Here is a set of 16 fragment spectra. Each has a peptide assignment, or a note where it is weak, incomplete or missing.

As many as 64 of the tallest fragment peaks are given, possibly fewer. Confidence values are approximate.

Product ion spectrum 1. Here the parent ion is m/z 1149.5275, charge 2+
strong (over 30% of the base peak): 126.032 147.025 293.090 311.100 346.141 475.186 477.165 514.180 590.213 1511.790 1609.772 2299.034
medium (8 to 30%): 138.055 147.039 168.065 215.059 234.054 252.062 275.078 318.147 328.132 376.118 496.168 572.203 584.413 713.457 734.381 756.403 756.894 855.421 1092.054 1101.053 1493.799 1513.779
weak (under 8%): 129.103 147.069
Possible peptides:
1. [Acetyl]-ATMEDVPLDTSTS[Phospho]DEPVIKK: 0.45
2. [Acetyl]-ATMEDVPLDTS[Phospho]TSDEPVIKK: 0.15
3. [Acetyl]-ATMEDVPLDT[Phospho]STSDEPVIKK: 0.15
4. [Acetyl]-ATMEDVPLDTST[Phospho]SDEPVIKK: 0.15
The fragments leave the site open.
Source protein: Aminopeptidase (A0A913XDB9)
Taxon: Exaiptasia diaphana
Measured neutral mass: 2297.040 Da
Fragment assignments (best match): y5 = 584.41; y6 = 713.46; y14 = 1609.77; b3 = 346.14; b4 = 475.19; b5 = 590.21; y1-H2O = 129.10; y14-H3PO4 = 1511.79; y14-H3PO4(2+) = 756.40; b3-H2O = 328.13; b5-H2O = 572.20; a3 = 318.15; internal MED = 376.12; internal TMED = 477.17

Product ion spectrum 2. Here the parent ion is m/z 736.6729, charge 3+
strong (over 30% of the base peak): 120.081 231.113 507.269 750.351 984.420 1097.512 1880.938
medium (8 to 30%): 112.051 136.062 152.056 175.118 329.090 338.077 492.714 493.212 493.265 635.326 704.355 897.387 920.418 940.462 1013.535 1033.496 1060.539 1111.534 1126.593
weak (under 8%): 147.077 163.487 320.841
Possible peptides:
1. FT[Phospho]PTDKDLLLSM[Oxidation]DQGQFR: 0.90
Explained intensity: 68%
Bond coverage: 8 of 17
Measured neutral mass: 2206.997 Da
Fragment assignments: y1 = 175.12; y4 = 507.27; y5 = 635.33; y6 = 750.35; y7 = 897.39; y8 = 984.42; y8(2+) = 492.71; y9 = 1097.51; y16(2+) = 940.46; b2 = 329.09; y8-CH4SO = 920.42; b2-H3PO4 = 231.11; b9-H3PO4 = 1013.54; F immonium = 120.08; y8(2+) 13C = 493.21

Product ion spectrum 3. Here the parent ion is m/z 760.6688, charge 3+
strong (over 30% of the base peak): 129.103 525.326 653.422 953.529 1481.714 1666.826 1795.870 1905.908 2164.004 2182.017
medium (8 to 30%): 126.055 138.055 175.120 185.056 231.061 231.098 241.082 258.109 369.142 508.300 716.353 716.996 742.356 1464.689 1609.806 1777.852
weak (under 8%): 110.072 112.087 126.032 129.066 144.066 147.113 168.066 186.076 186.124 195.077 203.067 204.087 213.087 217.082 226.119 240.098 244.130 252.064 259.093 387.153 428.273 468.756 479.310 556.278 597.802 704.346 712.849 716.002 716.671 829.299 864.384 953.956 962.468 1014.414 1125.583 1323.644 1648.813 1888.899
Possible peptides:
1. EEQEGKGTES[Phospho]GDNADKPPRR: 0.95
2. EEQEGKGT[Phospho]ESGDNADKPPRR: 0.05
The fragments leave the site open.
Explained intensity: 54%
Bond coverage: 8 of 19
Source protein: CSD domain-containing protein (A0A913XFC3)
Taxon: Exaiptasia diaphana
Measured neutral mass: 2278.985 Da
Fragment assignments (best match): y1 = 175.12; y3 = 428.27; y4 = 525.33; y5 = 653.42; y8 = 953.53; y10 = 1125.58; b2 = 259.09; b3 = 387.15; y4-NH3 = 508.30; y8-NH3(2+) = 468.76; y11-H3PO4(2+) = 597.80; y12-H3PO4 = 1323.64; y13-H3PO4(2+) = 712.85; y14-H3PO4 = 1481.71; y15-H3PO4 = 1609.81; y16-H3PO4 = 1666.83; y17-H3PO4 = 1795.87; y18-H3PO4(2+) = 962.47; b2-H2O = 241.08; b3-H2O = 369.14; a2 = 231.10; internal GK = 186.12; internal EQ-H2O = 240.10; internal DK = 244.13; internal EQ = 258.11; internal KPPR = 479.31; R-NH3 immonium = 112.09

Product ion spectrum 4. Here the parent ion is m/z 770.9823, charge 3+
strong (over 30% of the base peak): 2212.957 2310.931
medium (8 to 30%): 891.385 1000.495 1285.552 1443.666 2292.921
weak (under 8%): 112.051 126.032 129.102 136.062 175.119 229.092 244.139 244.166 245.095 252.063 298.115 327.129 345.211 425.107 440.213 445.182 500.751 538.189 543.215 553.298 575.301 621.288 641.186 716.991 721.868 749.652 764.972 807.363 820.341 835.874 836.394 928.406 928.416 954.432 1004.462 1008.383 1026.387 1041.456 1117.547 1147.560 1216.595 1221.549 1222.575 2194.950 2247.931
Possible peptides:
1. RSS[Phospho]DDQKEPM[Oxidation]SFWSETER: 0.80
2. RS[Phospho]SDDQKEPM[Oxidation]SFWSETER: 0.05
The fragments leave the site open.
Source protein: Suppressor of forked domain-containing protein (A0A913XHF7)
Taxon: Exaiptasia diaphana
Measured neutral mass: 2309.925 Da
Fragment assignments (best match): y1 = 175.12; y5 = 621.29; y6 = 807.36; y7 = 954.43; y8 = 1041.46; y10 = 1285.55; y13(2+) = 835.87; b2 = 244.14; b5 = 641.19; b8 = 1026.39; y10-CH4SO = 1221.55; b5-H3PO4 = 543.22; b8-H3PO4 = 928.42; b8-H2O = 1008.38; precursor-CH4SO(3+) = 749.65; precursor-H2O(3+) = 764.97; precursor = 2310.93

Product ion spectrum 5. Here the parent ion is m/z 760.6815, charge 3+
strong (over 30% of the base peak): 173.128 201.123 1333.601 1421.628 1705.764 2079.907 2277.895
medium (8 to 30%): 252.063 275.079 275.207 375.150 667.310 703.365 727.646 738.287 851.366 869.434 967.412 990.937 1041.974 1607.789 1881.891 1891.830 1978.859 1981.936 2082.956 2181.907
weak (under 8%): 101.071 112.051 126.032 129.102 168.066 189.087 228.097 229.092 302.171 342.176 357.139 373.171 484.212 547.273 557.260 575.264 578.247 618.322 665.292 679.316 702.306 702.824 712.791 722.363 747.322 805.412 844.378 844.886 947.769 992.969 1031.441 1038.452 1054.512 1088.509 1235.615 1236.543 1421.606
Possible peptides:
1. TVTSGEPSTSPPTAPS[Phospho]PTDDKK: 0.90
Explained intensity: 63%
Bond coverage: 10 of 21
Source protein: Cilia- and flagella-associated protein 36 (A0A913Y5K5)
Taxon: Exaiptasia diaphana
Measured neutral mass: 2279.023 Da
Fragment assignments: y2 = 275.21; y6 = 703.37; y8 = 967.41; y8(2+) = 484.21; y9 = 1038.45; y11 = 1236.54; y12 = 1333.60; y12(2+) = 667.31; y16 = 1705.76; y18 = 1891.83; y19 = 1978.86; y20 = 2079.91; b2 = 201.12; b3 = 302.17; b6 = 575.26; y1-H2O = 129.10; y8-H3PO4 = 869.43; y12-H3PO4 = 1235.62; y12-H3PO4(2+) = 618.32; y13-NH3(2+) = 702.31; y16-H3PO4 = 1607.79; y16-H2O(2+) = 844.38; y20-H3PO4 = 1981.94; b6-H2O = 557.26; a2 = 173.13; a6 = 547.27; internal TS = 189.09; internal PSTS = 373.17; internal TSGE = 375.15; y16-H2O(2+) 13C = 844.89

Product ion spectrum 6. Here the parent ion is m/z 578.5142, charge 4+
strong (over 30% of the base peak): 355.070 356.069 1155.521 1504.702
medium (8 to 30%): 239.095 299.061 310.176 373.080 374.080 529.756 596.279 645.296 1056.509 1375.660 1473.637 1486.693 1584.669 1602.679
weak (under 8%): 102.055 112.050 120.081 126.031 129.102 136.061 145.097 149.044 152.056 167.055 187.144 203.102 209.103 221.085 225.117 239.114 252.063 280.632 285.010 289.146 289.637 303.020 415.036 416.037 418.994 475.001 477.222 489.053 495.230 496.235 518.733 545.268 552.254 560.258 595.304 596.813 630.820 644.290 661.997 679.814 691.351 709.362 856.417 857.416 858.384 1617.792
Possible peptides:
1. HAQGTTIEDANAS[Phospho]PKREDYK: 0.90
Explained intensity: 43%
Bond coverage: 8 of 19
Measured neutral mass: 2310.028 Da
Fragment assignments: y2 = 310.18; y10(2+) = 644.29; y11(2+) = 679.81; y12 = 1473.64; y13 = 1602.68; y14(2+) = 858.38; b2 = 209.10; b5 = 495.23; b6 = 596.28; b7 = 709.36; b9(2+) = 477.22; y1-H2O = 129.10; y9-H2O = 1155.52; y10-H3PO4(2+) = 595.30; y11-H3PO4(2+) = 630.82; y12-H3PO4 = 1375.66; y13-H3PO4 = 1504.70; y14-H3PO4 = 1617.79; b5-H2O(2+) = 239.11; b6-H2O(2+) = 289.64; b7-H2O = 691.35; b15-NH3 = 1584.67; internal TT = 203.10; E immonium = 102.06

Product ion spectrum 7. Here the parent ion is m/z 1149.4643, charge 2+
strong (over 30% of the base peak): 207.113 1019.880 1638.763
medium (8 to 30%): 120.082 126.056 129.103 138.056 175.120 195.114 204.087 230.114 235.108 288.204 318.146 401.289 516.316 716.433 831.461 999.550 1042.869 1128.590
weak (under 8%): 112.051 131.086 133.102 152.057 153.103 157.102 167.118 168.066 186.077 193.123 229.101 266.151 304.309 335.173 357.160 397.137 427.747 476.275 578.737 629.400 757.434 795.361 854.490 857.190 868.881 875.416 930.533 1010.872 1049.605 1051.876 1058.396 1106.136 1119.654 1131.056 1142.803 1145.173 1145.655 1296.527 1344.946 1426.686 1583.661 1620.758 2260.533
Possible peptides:
1. SFTQPDS[Phospho]DNES[Phospho]VDSLDILR: 0.65
2. SFT[Phospho]QPDSDNES[Phospho]VDSLDILR: 0.30
The fragments leave the site open.
Measured neutral mass: 2296.914 Da
Fragment assignments (best match): y1 = 175.12; y2 = 288.20; y3 = 401.29; y4 = 516.32; y5 = 629.40; y6 = 716.43; y7 = 831.46; y8 = 930.53; b2 = 235.11; y9-H3PO4 = 999.55; y10-H3PO4 = 1128.59; y15-H3PO4(2+) = 868.88; b3-H2O = 318.15; a2 = 207.11; F immonium = 120.08

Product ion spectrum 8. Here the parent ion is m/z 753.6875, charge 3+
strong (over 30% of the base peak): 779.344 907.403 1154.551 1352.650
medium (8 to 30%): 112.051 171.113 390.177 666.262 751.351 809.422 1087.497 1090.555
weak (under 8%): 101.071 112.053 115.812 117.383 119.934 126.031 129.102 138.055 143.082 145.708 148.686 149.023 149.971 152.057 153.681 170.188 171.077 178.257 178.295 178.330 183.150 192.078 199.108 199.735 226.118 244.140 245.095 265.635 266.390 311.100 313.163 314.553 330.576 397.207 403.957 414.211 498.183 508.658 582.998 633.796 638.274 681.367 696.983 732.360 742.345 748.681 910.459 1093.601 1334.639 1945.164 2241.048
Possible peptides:
1. RSST[Phospho]PGIQPTPM[Oxidation]TNANLYSK: 0.50
2. RSS[Phospho]TPGIQPTPM[Oxidation]TNANLYSK: 0.35
3. something unlisted: 0.15
The fragments leave the site open.
Source protein: Uncharacterized protein (A0A913X0Z1)
Taxon: Exaiptasia diaphana
Measured neutral mass: 2258.041 Da
Fragment assignments (best match): y3 = 397.21; y3(2+) = 199.11; y7 = 809.42; y8 = 910.46; y10 = 1154.55; y12 = 1352.65; b2 = 244.14; b6 = 666.26; b7 = 779.34; b7(2+) = 390.18; b8 = 907.40; y1-H2O = 129.10; y10-CH4SO = 1090.56; y12-H2O = 1334.64; b3-H2O = 313.16; b4-H3PO4 = 414.21; b7-H3PO4 = 681.37; b10-H2O = 1087.50; a7 = 751.35; internal GI = 171.11; internal QP = 226.12; internal PM[Oxidation] = 245.10; Q immonium = 101.07

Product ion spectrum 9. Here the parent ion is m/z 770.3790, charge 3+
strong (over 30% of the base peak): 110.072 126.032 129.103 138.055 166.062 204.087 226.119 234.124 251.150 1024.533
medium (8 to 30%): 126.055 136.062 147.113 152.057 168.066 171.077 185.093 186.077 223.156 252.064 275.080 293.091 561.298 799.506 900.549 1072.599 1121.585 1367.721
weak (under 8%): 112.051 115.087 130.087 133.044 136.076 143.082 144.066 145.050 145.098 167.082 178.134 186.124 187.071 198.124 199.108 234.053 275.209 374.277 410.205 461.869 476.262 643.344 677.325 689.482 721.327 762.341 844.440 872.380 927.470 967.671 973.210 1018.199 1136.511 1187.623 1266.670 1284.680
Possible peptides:
1. LHPQPSPST[Phospho]PDGDTPTQVVKK: 0.80
2. LHPQPS[Phospho]PSTPDGDTPTQVVKK: 0.15
3. LHPQPSPS[Phospho]TPDGDTPTQVVKK: 0.05
The fragments leave the site open.
Source protein: C3H1-type domain-containing protein (A0A913XLN1)
Taxon: Exaiptasia diaphana
Measured neutral mass: 2308.115 Da
Fragment assignments (best match): y1 = 147.11; y2 = 275.21; y3 = 374.28; y7 = 799.51; y8 = 900.55; y10 = 1072.60; y11 = 1187.62; y12 = 1284.68; b2 = 251.15; b4 = 476.26; b8 = 844.44; y1-H2O = 129.10; y1-NH3 = 130.09; y12-H2O = 1266.67; y13-H3PO4 = 1367.72; b9-H3PO4 = 927.47; b10-H3PO4 = 1024.53; a2 = 223.16; internal PQPS = 410.21; H immonium = 110.07

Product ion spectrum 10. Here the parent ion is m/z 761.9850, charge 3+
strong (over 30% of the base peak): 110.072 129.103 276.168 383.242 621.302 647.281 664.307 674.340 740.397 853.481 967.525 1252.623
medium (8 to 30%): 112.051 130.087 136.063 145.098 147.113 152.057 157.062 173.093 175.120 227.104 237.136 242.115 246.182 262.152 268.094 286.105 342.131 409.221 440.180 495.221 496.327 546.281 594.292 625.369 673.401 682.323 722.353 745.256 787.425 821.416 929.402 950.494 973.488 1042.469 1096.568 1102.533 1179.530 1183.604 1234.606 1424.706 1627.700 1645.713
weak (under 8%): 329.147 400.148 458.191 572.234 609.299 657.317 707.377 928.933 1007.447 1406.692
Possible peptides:
1. IKDS[Phospho]DPEDSDEGEIQHFSR: 0.65
2. IKDSDPEDS[Phospho]DEGEIQHFSR: 0.30
The fragments leave the site open.
Source protein: Battenin (A0A913X3C5)
Taxon: Exaiptasia diaphana
Measured neutral mass: 2282.933 Da
Fragment assignments (best match): y1 = 175.12; y2 = 262.15; y3 = 409.22; y4 = 546.28; y5 = 674.34; y6 = 787.43; y8 = 973.49; y9 = 1102.53; y14 = 1645.71; y5-NH3 = 657.32; y14-H2O = 1627.70; H immonium = 110.07

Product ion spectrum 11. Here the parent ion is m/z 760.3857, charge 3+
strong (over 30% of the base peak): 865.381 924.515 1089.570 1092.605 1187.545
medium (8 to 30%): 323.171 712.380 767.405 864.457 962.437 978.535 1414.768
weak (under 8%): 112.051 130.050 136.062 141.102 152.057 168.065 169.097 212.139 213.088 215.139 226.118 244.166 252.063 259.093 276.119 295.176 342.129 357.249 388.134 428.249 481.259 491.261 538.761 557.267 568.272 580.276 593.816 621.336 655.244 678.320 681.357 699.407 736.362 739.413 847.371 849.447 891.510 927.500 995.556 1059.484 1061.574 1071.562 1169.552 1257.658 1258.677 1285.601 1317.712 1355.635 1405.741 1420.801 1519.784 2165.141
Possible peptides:
1. S[Phospho]ETTRPLPPQPAPQQVDLPK: 0.85
2. SET[Phospho]TRPLPPQPAPQQVDLPK: 0.05
The fragments leave the site open.
Explained intensity: 81%
Bond coverage: 10 of 19
Source protein: SH2 domain-containing protein (A0A913XZP2)
Taxon: Exaiptasia diaphana
Measured neutral mass: 2278.135 Da
Fragment assignments (best match): y2 = 244.17; y3 = 357.25; y6 = 699.41; y8 = 924.52; y9 = 995.56; y10 = 1092.61; y12 = 1317.71; y13 = 1414.77; b5 = 655.24; b7 = 865.38; b8 = 962.44; b9 = 1059.48; b10 = 1187.55; b12 = 1355.64; b12(2+) = 678.32; b5-H3PO4 = 557.27; b7-H3PO4 = 767.41; b7-H2O = 847.37; b8-H3PO4 = 864.46; b9-H3PO4(2+) = 481.26; b10-H3PO4 = 1089.57; b11-H3PO4(2+) = 593.82; b12-H3PO4 = 1257.66; internal PA-CO = 141.10; internal PA = 169.10; internal PQ = 226.12; internal PPQ = 323.17; internal PPQPA = 491.26; internal PQQVD = 568.27; internal PAPQQV = 621.34; internal PQQVDL = 681.36

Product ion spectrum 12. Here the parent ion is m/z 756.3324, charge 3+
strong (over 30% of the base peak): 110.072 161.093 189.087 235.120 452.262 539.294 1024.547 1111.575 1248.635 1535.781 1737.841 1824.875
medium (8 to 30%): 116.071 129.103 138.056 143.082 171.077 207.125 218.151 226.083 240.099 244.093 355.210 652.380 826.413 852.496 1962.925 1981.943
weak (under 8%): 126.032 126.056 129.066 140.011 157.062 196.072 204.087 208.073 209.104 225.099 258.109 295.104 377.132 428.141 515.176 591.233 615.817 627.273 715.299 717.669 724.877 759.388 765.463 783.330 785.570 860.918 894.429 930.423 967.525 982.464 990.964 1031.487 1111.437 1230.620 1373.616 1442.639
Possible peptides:
1. TSS[Phospho]SSSDSSLHSGDSLLSPHAK: 0.30
2. TSSSS[Phospho]SDSSLHSGDSLLSPHAK: 0.20
3. TSSSSSDS[Phospho]SLHSGDSLLSPHAK: 0.20
4. TSSS[Phospho]SSDSSLHSGDSLLSPHAK: 0.20
The fragments leave the site open.
Source protein: Poly [ADP-ribose] polymerase 12-like (A0A913X956)
Taxon: Exaiptasia diaphana
Measured neutral mass: 2265.975 Da
Fragment assignments (best match): y2 = 218.15; y3 = 355.21; y4 = 452.26; y5 = 539.29; y6 = 652.38; y7 = 765.46; y8 = 852.50; y9 = 967.53; y10 = 1024.55; y11 = 1111.58; y12 = 1248.64; y14(2+) = 724.88; y15 = 1535.78; y17 = 1737.84; y18 = 1824.88; b2 = 189.09; y1-H2O = 129.10; y12-H2O = 1230.62; y12-H2O(2+) = 615.82; y15-H2O(2+) = 759.39; y17-NH3(2+) = 860.92; y20-H3PO4(2+) = 990.96; b2-H2O = 171.08; b3-H3PO4 = 258.11; a2 = 161.09; internal PH-CO = 207.13; internal HA = 209.10; internal HS = 225.10; internal PH = 235.12; internal SSSD = 377.13; H immonium = 110.07

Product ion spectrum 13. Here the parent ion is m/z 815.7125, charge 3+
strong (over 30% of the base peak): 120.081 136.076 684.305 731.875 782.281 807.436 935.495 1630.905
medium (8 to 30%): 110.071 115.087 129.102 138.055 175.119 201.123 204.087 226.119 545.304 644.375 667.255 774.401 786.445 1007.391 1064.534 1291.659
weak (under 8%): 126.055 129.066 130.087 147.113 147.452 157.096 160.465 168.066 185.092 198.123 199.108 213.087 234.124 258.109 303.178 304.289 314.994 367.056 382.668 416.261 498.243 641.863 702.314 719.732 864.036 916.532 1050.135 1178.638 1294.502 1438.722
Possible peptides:
1. RSS[Phospho]NAADPQFNLEQYVELQR: 0.50
2. RS[Phospho]SNAADPQFNLEQYVELQR: 0.50
The fragments leave the site open.
Source protein: small monomeric GTPase (A0A913Y0H1)
Taxon: Exaiptasia diaphana
Measured neutral mass: 2444.116 Da
Fragment assignments (best match): y1 = 175.12; y2 = 303.18; y3 = 416.26; y4 = 545.30; y5 = 644.38; y6 = 807.44; y7 = 935.50; y8 = 1064.53; y10 = 1291.66; y11 = 1438.72; b6 = 667.26; b7 = 782.28; b9 = 1007.39; b5-H3PO4 = 498.24; b7-H3PO4 = 684.31; internal DP-CO = 185.09; internal PQ-CO = 198.12; internal DP = 213.09; internal PQ = 226.12; internal EQ = 258.11; F immonium = 120.08; Y immonium = 136.08

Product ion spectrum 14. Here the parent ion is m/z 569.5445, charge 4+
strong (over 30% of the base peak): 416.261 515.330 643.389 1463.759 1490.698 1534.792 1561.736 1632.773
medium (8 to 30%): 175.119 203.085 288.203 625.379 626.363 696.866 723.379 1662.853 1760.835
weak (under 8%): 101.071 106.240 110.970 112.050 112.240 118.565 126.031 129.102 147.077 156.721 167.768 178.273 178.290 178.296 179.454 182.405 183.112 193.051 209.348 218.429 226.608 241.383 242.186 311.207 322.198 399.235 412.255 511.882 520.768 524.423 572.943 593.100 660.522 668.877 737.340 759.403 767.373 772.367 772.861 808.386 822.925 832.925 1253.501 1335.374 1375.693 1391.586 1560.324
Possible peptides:
1. KIST[Phospho]PSNNTRPVDAAQVQLR: 0.45
2. KIS[Phospho]TPSNNTRPVDAAQVQLR: 0.30
3. KISTPS[Phospho]NNTRPVDAAQVQLR: 0.15
4. KISTPSNNT[Phospho]RPVDAAQVQLR: 0.05
The fragments leave the site open.
Source protein: G-protein-signaling modulator 2 (A0A913WQV0)
Taxon: Exaiptasia diaphana
Measured neutral mass: 2274.149 Da
Fragment assignments (best match): y1 = 175.12; y2 = 288.20; y3 = 416.26; y4 = 515.33; y5 = 643.39; y5(2+) = 322.20; b2 = 242.19; b13 = 1490.70; b14 = 1561.74; b15 = 1632.77; b16 = 1760.84; y3-NH3 = 399.24; y5-NH3 = 626.36; b3-H2O = 311.21; b4-H3PO4 = 412.26; b13-H3PO4(2+) = 696.87; b13-NH3(2+) = 737.34; b14-H3PO4 = 1463.76; b14-H2O(2+) = 772.37; b14-NH3(2+) = 772.86; b15-H3PO4 = 1534.79; b16-H3PO4 = 1662.85; Q immonium = 101.07

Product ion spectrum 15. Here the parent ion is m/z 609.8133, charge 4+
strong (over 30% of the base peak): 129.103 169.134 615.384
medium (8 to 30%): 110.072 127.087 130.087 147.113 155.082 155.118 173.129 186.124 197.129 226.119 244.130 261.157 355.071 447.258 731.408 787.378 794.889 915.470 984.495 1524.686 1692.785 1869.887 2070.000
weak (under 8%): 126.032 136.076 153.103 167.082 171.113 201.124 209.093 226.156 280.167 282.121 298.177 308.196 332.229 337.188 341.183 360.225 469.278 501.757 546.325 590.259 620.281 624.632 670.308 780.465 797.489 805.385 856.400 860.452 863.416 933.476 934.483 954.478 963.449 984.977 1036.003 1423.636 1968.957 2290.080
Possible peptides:
1. LGPVTVGSHYKGQDHEGQVSVNK: 0.99
Explained intensity: 46%
Bond coverage: 13 of 22
Source protein: Uncharacterized protein (A0A913X2H0)
Taxon: Exaiptasia diaphana
Measured neutral mass: 2435.224 Da
Fragment assignments: y1 = 147.11; y2 = 261.16; y3 = 360.23; y4 = 447.26; y5 = 546.33; y7 = 731.41; y8 = 860.45; y14(2+) = 794.89; y15(2+) = 863.42; y17 = 1869.89; y18 = 1968.96; y18(2+) = 984.98; y19 = 2070.00; b2 = 171.11; y1-H2O = 129.10; y1-NH3 = 130.09; y2-NH3 = 244.13; b2-H2O = 153.10; internal PVT-H2O = 280.17; internal GSH = 282.12; internal PVT = 298.18; H immonium = 110.07; Y immonium = 136.08

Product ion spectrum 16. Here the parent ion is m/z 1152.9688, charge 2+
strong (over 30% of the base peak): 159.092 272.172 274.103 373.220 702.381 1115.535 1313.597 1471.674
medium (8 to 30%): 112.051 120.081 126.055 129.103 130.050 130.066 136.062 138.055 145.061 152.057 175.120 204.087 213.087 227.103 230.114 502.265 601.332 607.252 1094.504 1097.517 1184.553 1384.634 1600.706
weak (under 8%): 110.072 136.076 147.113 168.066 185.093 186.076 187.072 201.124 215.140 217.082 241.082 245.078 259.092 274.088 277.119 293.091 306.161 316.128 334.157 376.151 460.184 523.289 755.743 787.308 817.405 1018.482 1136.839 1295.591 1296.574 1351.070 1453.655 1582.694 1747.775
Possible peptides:
1. SGEWFESAES[Phospho]PSNDTVETPR: 0.99
Explained intensity: 66%
Bond coverage: 13 of 19
Measured neutral mass: 2303.923 Da
Fragment assignments: y1 = 175.12; y2 = 272.17; y3 = 373.22; y4 = 502.27; y5 = 601.33; y6 = 702.38; y7 = 817.41; y9 = 1018.48; y10 = 1115.54; b2 = 145.06; b3 = 274.10; b4 = 460.18; b5 = 607.25; y10-H2O = 1097.52; y11-H3PO4 = 1184.55; y12-H3PO4 = 1313.60; y13-H3PO4 = 1384.63; y14-H3PO4 = 1471.67; y15-H3PO4 = 1600.71; y16-H3PO4 = 1747.78; internal PS = 185.09; internal GE = 187.07; internal TV = 201.12; internal ES = 217.08; internal FE = 277.12; internal WF-CO = 306.16; internal EW = 316.13; internal WF = 334.16; F immonium = 120.08; W immonium = 159.09

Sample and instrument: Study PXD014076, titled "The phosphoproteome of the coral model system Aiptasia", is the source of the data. This one is from Exaiptasia diaphana. Urea lysis, FASP trypsin/Lys-C digestion, high pH reversed-phase fractionation, TiO2 phosphopeptide enrichment, nanoLC on C18 with Q Exactive HF (DDA) or Orbitrap Fusion Lumos (DIA). Cleaved with trypsin. Multiply charged fragments may be listed at their singly charged m/z, since the data were charge-deconvoluted.